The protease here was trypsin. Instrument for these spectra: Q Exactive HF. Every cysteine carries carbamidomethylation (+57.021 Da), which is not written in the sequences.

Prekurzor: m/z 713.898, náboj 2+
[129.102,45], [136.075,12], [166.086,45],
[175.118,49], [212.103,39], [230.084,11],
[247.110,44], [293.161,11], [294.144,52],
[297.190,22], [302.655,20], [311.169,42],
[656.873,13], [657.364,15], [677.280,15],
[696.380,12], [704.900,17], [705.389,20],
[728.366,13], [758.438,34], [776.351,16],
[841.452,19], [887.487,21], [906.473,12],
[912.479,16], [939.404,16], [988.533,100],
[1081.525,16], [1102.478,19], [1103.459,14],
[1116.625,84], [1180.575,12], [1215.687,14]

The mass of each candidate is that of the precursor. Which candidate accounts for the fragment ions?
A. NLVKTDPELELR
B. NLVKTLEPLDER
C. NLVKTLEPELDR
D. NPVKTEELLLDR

The answer is D.

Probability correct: 99%
Peak annotations: 988.533 is y8 | 1116.625 is y9 | 294.144 is b3-NH3 | 175.118 is y1 | 311.169 is b3 | 212.103 is b2 | 758.438 is y6 | 887.487 is y7 | 705.389 is precursor-NH3++ | 704.900 is precursor-H2O++ | 1215.687 is y10 | 656.873 is y11++ | 293.161 is b3-H2O